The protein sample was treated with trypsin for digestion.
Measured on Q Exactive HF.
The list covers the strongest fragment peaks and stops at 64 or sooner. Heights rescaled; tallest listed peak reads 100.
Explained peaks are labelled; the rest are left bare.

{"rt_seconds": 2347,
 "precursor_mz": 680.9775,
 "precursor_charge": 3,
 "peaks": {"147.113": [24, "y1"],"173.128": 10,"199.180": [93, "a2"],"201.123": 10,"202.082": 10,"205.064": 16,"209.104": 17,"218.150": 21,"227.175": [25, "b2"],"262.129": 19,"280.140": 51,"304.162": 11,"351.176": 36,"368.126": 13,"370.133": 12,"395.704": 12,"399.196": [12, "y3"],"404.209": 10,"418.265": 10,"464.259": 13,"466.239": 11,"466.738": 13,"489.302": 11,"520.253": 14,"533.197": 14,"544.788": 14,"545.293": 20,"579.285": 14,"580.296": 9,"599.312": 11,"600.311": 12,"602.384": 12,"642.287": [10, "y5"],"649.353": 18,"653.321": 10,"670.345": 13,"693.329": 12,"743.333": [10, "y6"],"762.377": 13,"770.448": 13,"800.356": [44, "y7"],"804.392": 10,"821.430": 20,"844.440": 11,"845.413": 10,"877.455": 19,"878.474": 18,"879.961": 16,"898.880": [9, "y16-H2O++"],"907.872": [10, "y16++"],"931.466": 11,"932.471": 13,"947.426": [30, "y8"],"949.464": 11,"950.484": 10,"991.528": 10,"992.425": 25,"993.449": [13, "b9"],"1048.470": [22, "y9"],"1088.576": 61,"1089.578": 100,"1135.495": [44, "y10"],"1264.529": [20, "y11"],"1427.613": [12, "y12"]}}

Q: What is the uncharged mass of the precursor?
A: 2039.911 Da, which is the difference m/z − 1.00728 multiplied by 3.

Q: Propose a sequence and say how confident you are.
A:
1. IIEGSNYESTFGTNEHDK | 0.99
Another precursor seems to contribute: AAHALDNKQPNGSMLASIAK [z=3] - y2 218.150, b3 280.140, b4 351.176, y4 418.265, b5 464.259, y5 489.302, b6 579.285, y6 602.384, b7 693.329, b8 821.430, y10 991.528, y11 1088.576